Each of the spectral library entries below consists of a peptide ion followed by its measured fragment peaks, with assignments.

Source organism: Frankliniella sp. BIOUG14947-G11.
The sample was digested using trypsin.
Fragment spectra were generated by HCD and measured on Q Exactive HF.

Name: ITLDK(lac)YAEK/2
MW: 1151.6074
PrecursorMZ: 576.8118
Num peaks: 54
110.072 10
120.081 9
129.066 5
129.102 18 y1-H2O
130.087 8 y1-NH3
134.455 5
136.076 7 immonium Y
140.143 9
142.122 24
143.118 7
147.113 17 y1
152.107 8
156.102 22
167.055 8
169.133 5
173.128 10
187.144 87 a2
194.274 5
197.128 21 b2-H2O
205.063 5
213.225 6
215.139 55 b2
218.658 5
221.084 10
239.095 27
258.144 6 y2-H2O
285.010 12
298.175 8
299.062 22
301.001 19
303.020 6
310.212 7 b3-H2O
316.150 8 int DK(lac)
316.185 6
331.946 5
347.192 15 y3
355.069 91
360.353 5
373.079 23
415.035 8
418.997 9
429.234 13 int LDK(lac)
464.419 17
469.748 6 y7^2+
510.255 14 y4
549.372 5
684.401 6
710.371 19 y5
738.774 5
749.861 6
825.394 55 y6
938.479 100 y7
1039.529 82 y8
1049.516 6
Assignment confidence: 90%

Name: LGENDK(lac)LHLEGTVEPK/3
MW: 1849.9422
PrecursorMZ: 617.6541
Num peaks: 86
110.072 10 immonium H
116.206 5
120.081 11
129.102 18 y1-H2O
130.086 10 y1-NH3
136.076 9
140.143 6
143.118 13 a2
147.113 10 y1
154.069 4
155.081 5
156.102 15
159.076 6 int GT
171.112 32 b2
172.097 7
173.128 14 int TV-CO
175.119 5
185.165 5
187.071 5 int GE
187.143 5
192.944 37
201.123 13 int TV
213.062 10
215.138 6
217.136 5
217.228 4
226.082 5
226.155 9 y2-H2O
244.165 74 y2
251.150 4 int LH
274.187 6
277.922 85
283.143 7
288.202 5
300.155 7 b3
300.994 12
355.197 10 y3-H2O
362.899 54
377.219 6
398.727 4
419.985 4
430.192 8 int NDK(lac)
447.875 6
469.681 5
505.270 10 y9^2+
532.614 5
542.288 4
561.813 8 y10^2+
630.345 12 y6
644.708 5
655.813 5
658.203 5
661.868 13 y11^2+
664.823 5
695.376 4
719.382 21 y12^2+
726.382 5
728.392 14
736.603 5
759.381 9 y7
761.427 4
766.379 4
767.885 5 y13-NH3^2+
776.403 35 y13^2+
829.443 5
831.917 19 y14-H2O^2+
840.924 22 y14^2+
851.426 5
851.921 7
860.429 8 y15-H2O^2+
860.927 14 y15-NH3^2+
866.398 8
869.435 100 y15^2+
872.472 17 y8
924.465 12
979.477 5 b8
1002.331 5
1009.530 24 y9
1033.520 8
1122.611 6 y10
1308.636 7
1348.635 6
1365.677 6
1437.673 6
1478.918 5
1494.704 21
Assignment confidence: 90%

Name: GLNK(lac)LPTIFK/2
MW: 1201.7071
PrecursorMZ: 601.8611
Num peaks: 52
110.072 9
120.081 26 immonium F
128.227 6
129.102 19 y1-H2O
130.087 5 y1-NH3
132.077 10
136.076 16
140.143 23
143.118 47 a2
146.143 5
147.113 19 y1
156.102 46
169.061 6
171.113 20 b2
172.097 6
173.129 12
175.120 5
199.182 6
223.663 5
267.146 5 b3-H2O
271.798 6
276.173 5 y2-H2O
285.156 5 b3
294.181 30 y2
300.996 24
315.166 32 int NK(lac)
342.204 5
344.160 5
362.343 5
407.264 11 y3
407.822 5
411.224 6
428.251 15 int LNK(lac)
429.220 6
451.269 5 y7-NH3^2+
454.982 4
485.272 19 b4
496.312 5
508.314 5 y4
516.809 10 y8^2+
549.375 5
553.334 12
581.330 7 b5-NH3
587.358 7 y5-H2O
598.354 7 b5
605.365 100 y5
718.450 52 y6
918.564 14 y7
928.545 7
1015.581 6 y8-NH3
1032.606 26 y8
1090.175 5
Assignment confidence: 90%